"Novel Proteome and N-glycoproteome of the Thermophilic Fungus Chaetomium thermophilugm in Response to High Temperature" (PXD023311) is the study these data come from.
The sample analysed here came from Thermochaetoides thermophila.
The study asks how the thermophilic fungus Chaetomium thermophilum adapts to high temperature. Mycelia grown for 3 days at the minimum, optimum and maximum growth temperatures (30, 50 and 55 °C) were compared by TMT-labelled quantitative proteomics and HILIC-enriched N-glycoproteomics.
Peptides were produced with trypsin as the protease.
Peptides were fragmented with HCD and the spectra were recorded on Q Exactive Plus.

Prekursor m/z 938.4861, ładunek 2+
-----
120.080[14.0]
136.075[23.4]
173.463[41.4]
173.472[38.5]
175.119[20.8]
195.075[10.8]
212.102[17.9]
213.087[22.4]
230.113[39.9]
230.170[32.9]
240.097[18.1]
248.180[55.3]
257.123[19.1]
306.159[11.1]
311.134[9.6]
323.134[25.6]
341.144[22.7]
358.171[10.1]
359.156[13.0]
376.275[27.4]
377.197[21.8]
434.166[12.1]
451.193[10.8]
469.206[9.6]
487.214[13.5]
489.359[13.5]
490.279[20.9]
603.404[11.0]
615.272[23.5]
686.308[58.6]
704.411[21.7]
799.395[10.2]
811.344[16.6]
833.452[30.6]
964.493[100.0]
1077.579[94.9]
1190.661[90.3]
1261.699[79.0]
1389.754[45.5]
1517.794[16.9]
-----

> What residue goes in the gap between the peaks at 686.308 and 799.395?
Gap of 113.087 observed, consistent with residue mass 113.084 for leucine or isoleucine (L/I).

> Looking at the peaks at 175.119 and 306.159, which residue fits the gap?
Gap of 131.040 observed, consistent with residue mass 131.040 for methionine (M).

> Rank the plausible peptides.
  [Acetyl]-STQQQALIMETILAMR [firm]

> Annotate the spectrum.
175.12: y1; 212.10: int(TQ-H2O); 213.09: b2-H2O; 230.11: int(TQ); 257.12: int(QQ); 306.16: y2; 341.14: b3-H2O; 358.17: int(TQQ); 359.16: b3; 377.20: y3; 469.21: b4-H2O; 487.21: b4; 490.28: y4; 615.27: b5; 686.31: b6; 704.41: y6; 799.40: b7; 833.45: y7; 964.49: y8; 1077.58: y9; 1190.66: y10; 1261.70: y11; 1389.75: y12

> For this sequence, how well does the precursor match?
The m/z should be 938.4870 in theory, so the error is -0.9 ppm.